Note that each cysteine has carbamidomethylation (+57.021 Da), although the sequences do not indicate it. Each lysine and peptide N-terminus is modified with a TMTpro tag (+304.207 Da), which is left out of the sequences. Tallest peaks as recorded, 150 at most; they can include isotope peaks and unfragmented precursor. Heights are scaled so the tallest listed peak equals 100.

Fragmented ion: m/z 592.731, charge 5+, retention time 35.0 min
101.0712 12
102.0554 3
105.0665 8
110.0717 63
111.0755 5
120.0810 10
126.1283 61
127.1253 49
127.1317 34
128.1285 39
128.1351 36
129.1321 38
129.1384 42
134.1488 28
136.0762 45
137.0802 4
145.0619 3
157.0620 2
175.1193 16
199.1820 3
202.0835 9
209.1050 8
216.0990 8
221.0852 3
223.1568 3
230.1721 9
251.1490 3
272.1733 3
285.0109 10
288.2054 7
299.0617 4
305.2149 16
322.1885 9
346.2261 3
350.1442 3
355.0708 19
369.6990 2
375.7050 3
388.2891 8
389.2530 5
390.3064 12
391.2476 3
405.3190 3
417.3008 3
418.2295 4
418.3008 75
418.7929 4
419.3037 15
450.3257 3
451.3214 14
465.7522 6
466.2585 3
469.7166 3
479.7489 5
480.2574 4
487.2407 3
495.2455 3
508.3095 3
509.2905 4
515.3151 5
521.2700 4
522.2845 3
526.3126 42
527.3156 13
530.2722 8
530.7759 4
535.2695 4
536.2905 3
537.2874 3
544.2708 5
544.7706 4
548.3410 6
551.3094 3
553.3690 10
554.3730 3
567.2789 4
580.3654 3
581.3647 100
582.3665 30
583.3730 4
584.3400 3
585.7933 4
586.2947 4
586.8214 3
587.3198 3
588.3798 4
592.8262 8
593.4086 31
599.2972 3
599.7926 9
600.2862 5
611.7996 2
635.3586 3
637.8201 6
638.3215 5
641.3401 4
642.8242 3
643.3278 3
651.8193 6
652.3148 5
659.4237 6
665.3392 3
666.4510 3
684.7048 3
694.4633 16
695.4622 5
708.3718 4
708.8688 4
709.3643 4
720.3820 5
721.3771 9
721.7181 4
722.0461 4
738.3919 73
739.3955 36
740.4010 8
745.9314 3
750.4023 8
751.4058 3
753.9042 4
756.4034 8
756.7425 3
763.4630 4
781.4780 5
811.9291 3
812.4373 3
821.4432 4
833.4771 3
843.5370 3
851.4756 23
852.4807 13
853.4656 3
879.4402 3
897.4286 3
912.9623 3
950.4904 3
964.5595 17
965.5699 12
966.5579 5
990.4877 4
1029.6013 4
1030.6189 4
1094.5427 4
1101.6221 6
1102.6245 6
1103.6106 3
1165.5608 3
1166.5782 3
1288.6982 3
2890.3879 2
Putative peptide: LYISQESDKDAHLIPDHTIR
Confidence in the match: confident, 99%
Formula: C119[13C]14H213N31[15N]4O40
Intensity explained: 70%
Bond coverage: 12 of 19
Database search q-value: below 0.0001
Protein's organism: Mus musculus
Stretches of unproven order: I3-S4, Q5-A11
Marked peaks: 175.1193 (y1), 288.2054 (y2), 389.2530 (y3), 526.3126 (y4), 641.3401 (y5), 738.3919 (y6), 369.6990 (y6^2+), 851.4756 (y7), 964.5595 (y8), 322.1885 (y8^3+), 1101.6221 (y9), 551.3094 (y9^2+), 418.3008 (b1), 581.3647 (b2), 781.4780 (b4), 509.2905 (y4-NH3), 720.3820 (y6-H2O), 833.4771 (y7-H2O), 763.4630 (b4-H2O), 1102.6245 (b14-H2O^2+), 390.3064 (a1), 553.3690 (a2), 666.4510 (a3), 209.1050 (int(AH)), 216.0990 (int(SQ)), 223.1568 (int(HL-CO)), 251.1490 (int(HL)), 350.1442 (int(PDH)), 548.3410 (int(DK)), 750.4023 (int(SDKD)), 101.0712 (Imm-Q), 102.0554 (Imm-E), 110.0717 (Imm-H), 136.0762 (Imm-Y), 305.2149 (whole tag), 126.1283 (tag reporter), 127.1253 (tag reporter), 127.1317 (tag reporter), 128.1285 (tag reporter), 128.1351 (tag reporter), 129.1321 (tag reporter), 129.1384 (tag reporter), 134.1488 (tag reporter), 111.0755 (Imm-H isotope), 137.0802 (Imm-Y isotope), 419.3037 (b1 isotope), 527.3156 (y4 isotope), 554.3730 (a2 isotope), 582.3665 (b2 isotope), 583.3730 (b2 2nd isotope), 739.3955 (y6 isotope), 740.4010 (y6 2nd isotope), 751.4058 (int(SDKD) isotope), 852.4807 (y7 isotope), 965.5699 (y8 isotope)

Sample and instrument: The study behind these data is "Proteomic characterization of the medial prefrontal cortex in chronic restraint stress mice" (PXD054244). This one is from Mus musculus. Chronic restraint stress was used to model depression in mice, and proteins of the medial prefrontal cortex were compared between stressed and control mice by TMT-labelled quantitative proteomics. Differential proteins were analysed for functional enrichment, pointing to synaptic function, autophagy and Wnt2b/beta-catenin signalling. Experimental condition: material: medial prefrontal cortex. Digested with trypsin. Tandem mass spectra were obtained on Orbitrap Fusion Lumos.